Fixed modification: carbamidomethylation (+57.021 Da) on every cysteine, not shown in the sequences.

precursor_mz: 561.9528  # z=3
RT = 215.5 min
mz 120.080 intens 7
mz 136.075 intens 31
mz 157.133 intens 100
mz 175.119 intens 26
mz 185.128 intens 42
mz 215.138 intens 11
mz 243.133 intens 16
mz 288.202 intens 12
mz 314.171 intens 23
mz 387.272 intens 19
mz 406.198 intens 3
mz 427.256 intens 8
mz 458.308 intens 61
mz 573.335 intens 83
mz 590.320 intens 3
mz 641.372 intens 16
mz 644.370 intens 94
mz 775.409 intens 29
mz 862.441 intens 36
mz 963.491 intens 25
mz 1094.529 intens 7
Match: AIELYMTSMADAVIR
Reliability: very strong
Calculated monoisotopic mass: 1682.8372 Da
Mass error: -0.4 ppm
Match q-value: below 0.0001
Protein match: Small ribosomal subunit protein uS2 (rpsB, Q88MI0)
Precursor neutral mass: 1682.837 Da
Fragment ions:
ion	m/z
a(2)	157.133
y(6)	644.370
y(5)	573.335
y(4)	458.308
b(2)	185.128
y(8)	862.441
imm Y	136.075
y(7)	775.409
y(1)	175.119
y(9)	963.491
b(3)	314.171
y(3)	387.272
internal IE	243.133
y(2)	288.202
internal IE-CO	215.138
b(4)	427.256
y(10)	1094.529
b(5)	590.320
internal ELY	406.198

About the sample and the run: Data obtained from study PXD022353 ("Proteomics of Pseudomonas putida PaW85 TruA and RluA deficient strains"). Taxon: Pseudomonas putida KT2440. Recorded for this sample: strain: PaW85 (KT2440 isogenic); material: whole cells; genotype: wild type; medium: M9 glucose + casamino acids; time: mid-log phase. Proteolysis: trypsin. The mass spectrometer used for acquisition was LTQ Orbitrap XL.